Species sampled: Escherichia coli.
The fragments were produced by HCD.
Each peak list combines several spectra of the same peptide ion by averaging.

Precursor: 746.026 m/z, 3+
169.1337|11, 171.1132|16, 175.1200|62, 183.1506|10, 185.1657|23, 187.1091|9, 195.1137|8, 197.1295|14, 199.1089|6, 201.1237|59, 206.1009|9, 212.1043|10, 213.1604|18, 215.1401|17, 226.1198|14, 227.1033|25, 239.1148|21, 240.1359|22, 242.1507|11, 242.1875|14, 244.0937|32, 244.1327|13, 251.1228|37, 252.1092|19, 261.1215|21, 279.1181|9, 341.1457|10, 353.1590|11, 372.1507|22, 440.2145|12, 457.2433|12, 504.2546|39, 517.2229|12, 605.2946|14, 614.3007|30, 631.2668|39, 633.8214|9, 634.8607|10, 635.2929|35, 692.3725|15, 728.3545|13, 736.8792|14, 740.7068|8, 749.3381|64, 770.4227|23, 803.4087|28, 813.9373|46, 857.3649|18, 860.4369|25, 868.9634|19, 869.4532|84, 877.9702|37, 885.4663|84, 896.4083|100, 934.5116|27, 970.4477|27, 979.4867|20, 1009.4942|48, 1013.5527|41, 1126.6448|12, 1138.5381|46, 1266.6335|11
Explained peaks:
  175.12 y1
  199.11 int(PE-CO)
  212.10 int(NP)
  227.10 int(PE)
  239.11 int(TH)
  242.19 int(LK)
  251.12 a2
  252.11 int(HN)
  279.12 b2
  341.15 int(NPE)
  353.16 int(THN)
  504.25 y4
  517.22 b4
  605.29 b10-H2O++
  614.30 b10++
  631.27 b5
  633.82 y10++
  635.29 y5
  749.34 y6
  803.41 y13++
  857.36 b7
  860.44 y14++
  896.41 y7
  970.45 b8
  979.49 y16++
  1009.49 y8
  1138.54 y9
  1266.63 y10
Sequences that fit:
1) MFTHNPELKEIFNMSNQR: high, 99%
Molecular formula: C97H150N28O29S2
Intensity explained: 50%
Taxon: Escherichia coli
Order not fixed by the main ion series: M1-F2, T3-H4, P6-E7, S15-Q17